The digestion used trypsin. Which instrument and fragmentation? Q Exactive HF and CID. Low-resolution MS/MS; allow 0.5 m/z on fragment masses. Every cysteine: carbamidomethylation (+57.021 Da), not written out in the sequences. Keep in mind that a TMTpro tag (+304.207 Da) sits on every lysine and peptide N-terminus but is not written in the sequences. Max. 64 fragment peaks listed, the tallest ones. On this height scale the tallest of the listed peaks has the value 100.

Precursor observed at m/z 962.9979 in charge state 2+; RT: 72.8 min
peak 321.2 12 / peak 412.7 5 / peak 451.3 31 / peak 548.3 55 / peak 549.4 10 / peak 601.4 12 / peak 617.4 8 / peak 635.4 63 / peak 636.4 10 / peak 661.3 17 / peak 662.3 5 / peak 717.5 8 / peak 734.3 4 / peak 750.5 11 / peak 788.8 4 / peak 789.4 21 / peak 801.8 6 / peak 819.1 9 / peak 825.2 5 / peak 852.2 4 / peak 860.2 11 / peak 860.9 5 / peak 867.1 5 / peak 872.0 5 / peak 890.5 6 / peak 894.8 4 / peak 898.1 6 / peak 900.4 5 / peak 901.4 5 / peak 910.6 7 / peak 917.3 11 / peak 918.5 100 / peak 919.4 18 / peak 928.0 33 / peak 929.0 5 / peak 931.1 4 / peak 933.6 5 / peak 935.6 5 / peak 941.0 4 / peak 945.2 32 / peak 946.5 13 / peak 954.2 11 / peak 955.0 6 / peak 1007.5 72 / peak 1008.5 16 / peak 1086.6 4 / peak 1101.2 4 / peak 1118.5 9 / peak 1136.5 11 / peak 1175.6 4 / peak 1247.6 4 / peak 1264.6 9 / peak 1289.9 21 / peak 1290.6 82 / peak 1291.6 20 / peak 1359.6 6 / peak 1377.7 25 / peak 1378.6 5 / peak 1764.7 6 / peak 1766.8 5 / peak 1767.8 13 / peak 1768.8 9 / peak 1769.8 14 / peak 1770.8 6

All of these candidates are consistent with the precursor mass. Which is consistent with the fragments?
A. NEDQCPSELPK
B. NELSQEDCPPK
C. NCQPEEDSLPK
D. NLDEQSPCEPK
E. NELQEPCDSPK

E

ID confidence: 99%
Peak labels: 451.3 y1; 548.3 y2; 635.4 y3; 750.5 y4; 1007.5 y6; 1136.5 y7; 1264.6 y8; 1377.7 y9; 661.3 b3; 789.4 b4; 918.5 b5; 1175.6 b7; 1290.6 b8; 617.4 y3-H2O; 1118.5 y7-H2O; 1247.6 y8-NH3; 900.4 b5-H2O; 901.4 b5-NH3; 890.5 a5; 954.2 prec-H2O++; 549.4 y2 13C; 636.4 y3 13C; 662.3 b3 13C; 919.4 b5 13C; 1008.5 y6 13C; 1291.6 b8 13C; 1378.6 y9 13C